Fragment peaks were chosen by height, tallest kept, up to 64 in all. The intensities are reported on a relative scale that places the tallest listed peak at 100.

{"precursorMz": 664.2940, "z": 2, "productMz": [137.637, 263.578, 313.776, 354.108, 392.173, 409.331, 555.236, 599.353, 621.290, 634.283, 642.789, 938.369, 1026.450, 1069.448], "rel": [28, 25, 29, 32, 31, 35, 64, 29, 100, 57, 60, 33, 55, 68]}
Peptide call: EMVAFEWMER
Match probability: 60%
Also possible: n/a
Neutral mass: 1326.573 Da
Annotated peaks: 621.29 -> y_4+

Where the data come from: Source species: Pseudomonas aeruginosa BWHPSA046. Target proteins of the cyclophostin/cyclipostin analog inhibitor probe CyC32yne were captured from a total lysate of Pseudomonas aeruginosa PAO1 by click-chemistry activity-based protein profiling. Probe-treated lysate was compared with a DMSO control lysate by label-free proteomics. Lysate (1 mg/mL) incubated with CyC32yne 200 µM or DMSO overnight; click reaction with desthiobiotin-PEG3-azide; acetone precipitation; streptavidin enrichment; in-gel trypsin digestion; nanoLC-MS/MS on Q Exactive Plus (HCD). Experimental condition: strain: PAO1; material: total cell lysate; extract: streptavidin enrichment of desthiobiotin-clicked proteins. Cleavage enzyme: trypsin. Spectra from Q Exactive Plus. Peaks come from MaxQuant's processed lists, in which most multiply charged fragments are given as 1+.